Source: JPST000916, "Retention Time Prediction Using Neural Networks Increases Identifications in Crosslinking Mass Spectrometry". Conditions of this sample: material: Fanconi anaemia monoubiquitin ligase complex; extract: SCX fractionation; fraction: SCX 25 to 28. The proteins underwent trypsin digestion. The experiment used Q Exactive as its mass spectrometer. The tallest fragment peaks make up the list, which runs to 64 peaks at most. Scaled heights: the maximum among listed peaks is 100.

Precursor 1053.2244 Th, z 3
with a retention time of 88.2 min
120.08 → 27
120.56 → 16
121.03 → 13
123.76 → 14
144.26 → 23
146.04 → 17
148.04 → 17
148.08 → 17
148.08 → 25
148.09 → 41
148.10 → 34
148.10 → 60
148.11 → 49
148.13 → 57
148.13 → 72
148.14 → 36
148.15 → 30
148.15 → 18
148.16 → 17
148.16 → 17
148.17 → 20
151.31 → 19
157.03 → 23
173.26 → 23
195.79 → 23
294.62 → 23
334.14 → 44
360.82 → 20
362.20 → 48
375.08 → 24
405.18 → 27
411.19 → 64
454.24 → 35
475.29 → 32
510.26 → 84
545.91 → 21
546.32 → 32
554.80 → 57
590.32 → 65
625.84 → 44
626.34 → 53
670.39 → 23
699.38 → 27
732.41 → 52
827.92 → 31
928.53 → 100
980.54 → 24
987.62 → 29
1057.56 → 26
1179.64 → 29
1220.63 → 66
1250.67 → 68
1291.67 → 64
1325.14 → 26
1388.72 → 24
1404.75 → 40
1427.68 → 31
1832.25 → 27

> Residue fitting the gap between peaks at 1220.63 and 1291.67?
Delta = 71.04; match: alanine (A) (residue mass 71.04).

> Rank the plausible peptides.
  (-17.03)-QIDAVLKTQGAAAFEGAVIAYEPVWAIGTGK (confidence 99%)

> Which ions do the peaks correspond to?
362.20 y4+ | 475.29 y5+ +I | 546.32 y6+ +A | 732.41 y7+ +W | 928.53 y9+ +PV | 1057.56 y10+ +E | 1220.63 y11+ +Y | 1291.67 y12+ +A | 1404.75 y13+ +I | 411.19 b4+ | 510.26 b5+ +V | 980.54 b9+ | 554.80 b11++ +GA | 1179.64 b12+ +A | 590.32 b12++ | 1250.67 b13+ +A | 625.84 b13++ | 699.38 b14++ +F | 827.92 b17++ +EGA | 334.14 int FEG | 405.18 int AFEG | 454.24 int PVWA | 120.08 F immonium | 626.34 b13++ 13C

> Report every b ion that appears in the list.
b4, b5, b9, b11, b12, b13, b14 and b17.

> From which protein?
Triosephosphate isomerase (tpiA, P0A860), residues 146 to 176.